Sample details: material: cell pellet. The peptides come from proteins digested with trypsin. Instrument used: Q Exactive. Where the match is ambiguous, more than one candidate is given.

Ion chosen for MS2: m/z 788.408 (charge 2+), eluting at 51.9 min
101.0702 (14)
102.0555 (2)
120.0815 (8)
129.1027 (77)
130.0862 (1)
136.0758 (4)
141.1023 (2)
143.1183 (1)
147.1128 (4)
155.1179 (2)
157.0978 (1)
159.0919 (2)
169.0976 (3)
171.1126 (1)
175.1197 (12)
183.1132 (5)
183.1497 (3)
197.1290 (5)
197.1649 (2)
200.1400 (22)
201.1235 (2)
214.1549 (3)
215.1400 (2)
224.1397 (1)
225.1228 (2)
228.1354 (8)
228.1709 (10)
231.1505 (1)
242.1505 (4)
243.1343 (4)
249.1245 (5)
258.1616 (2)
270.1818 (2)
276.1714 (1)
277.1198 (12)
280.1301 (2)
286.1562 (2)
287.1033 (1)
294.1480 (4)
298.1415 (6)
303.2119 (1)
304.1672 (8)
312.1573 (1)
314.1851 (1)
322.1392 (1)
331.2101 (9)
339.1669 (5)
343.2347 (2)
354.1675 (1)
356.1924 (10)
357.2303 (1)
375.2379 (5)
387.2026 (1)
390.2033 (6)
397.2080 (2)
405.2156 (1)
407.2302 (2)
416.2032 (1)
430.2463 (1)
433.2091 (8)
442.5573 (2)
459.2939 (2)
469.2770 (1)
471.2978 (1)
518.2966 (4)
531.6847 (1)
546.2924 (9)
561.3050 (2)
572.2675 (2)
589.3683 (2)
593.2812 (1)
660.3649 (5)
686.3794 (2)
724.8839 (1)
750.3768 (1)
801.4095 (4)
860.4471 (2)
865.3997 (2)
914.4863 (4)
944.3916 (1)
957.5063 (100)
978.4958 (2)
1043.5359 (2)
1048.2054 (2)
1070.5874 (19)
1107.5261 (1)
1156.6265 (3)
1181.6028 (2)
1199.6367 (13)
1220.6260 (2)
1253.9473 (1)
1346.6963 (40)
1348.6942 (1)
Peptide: NLQLEIDTNQLM(+15.99)K
Confidence: near certain
Other possibilities: nothing close
Modified residues: oxidation on M12 | Calculated mass: 1574.7974 Da | Cleavages seen: 9 of 12 | Observed mass: 1574.801 Da | Residues whose order the peaks leave open: N1-L2, T8-Q10
Assignments:
- 147.1128: y1
- 294.1480: y2
- 407.2302: y3
- 750.3768: y6
- 865.3997: y7
- 433.2091: y7++
- 978.4958: y8
- 1107.5261: y9
- 1220.6260: y10
- 1348.6942: y11
- 228.1354: b2
- 356.1924: b3
- 469.2770: b4
- 129.1027: y1-H2O
- 130.0862: y1-NH3
- 277.1198: y2-NH3
- 343.2347: y3-CH4SO
- 390.2033: y3-NH3
- 686.3794: y6-CH4SO
- 801.4095: y7-CH4SO
- 1043.5359: y9-CH4SO
- 1156.6265: y10-CH4SO
- 339.1669: b3-NH3
- 200.1400: a2
- 101.0702: immonium Q
- 102.0555: immonium E
Looks chimeric with: VKFELPAEVTEGVR (2+), giving y1 175.1197, b2 228.1709, y3 331.2101, b3 375.2379, y6 660.3649, y8 860.4471, y9 957.5063, y10 1070.5874, y12 1346.6963